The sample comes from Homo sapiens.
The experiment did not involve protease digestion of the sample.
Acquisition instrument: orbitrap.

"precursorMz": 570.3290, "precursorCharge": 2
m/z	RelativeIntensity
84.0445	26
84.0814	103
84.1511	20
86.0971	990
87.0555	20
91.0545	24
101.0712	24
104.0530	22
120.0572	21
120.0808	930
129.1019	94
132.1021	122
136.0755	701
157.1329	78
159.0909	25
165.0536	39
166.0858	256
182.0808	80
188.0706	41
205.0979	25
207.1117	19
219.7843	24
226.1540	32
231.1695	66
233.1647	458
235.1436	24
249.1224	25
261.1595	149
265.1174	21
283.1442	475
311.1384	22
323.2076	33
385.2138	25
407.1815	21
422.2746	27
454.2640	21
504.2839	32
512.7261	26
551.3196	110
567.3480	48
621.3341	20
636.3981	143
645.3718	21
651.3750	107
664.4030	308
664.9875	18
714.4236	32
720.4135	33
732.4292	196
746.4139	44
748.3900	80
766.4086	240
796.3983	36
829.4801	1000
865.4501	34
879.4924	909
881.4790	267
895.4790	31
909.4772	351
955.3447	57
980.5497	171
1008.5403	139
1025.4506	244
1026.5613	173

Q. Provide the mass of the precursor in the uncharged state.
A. 1138.643 Da [(m/z − 1.00728) × 2].

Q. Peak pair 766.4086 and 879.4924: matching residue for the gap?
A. The gap is 113.0838, which matches leucine or isoleucine (L/I), residue mass 113.0841.

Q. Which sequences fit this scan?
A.
  LFLDRTYVL (99%)

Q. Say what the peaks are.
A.
- L/I immonium, 86.0971
- F immonium, 120.0808
- y1, 132.1021
- Y immonium, 136.0755
- y2, 231.1695
- a2, 233.1647
- b2, 261.1595
- TY internal, 265.1174
- b5, 645.3718
- y5, 651.3750
- b6, 746.4139
- y6-H2O, 748.3900
- y6, 766.4086
- y7, 879.4924
- b7, 909.4772
- a8, 980.5497
- b8, 1008.5403
- y8, 1026.5613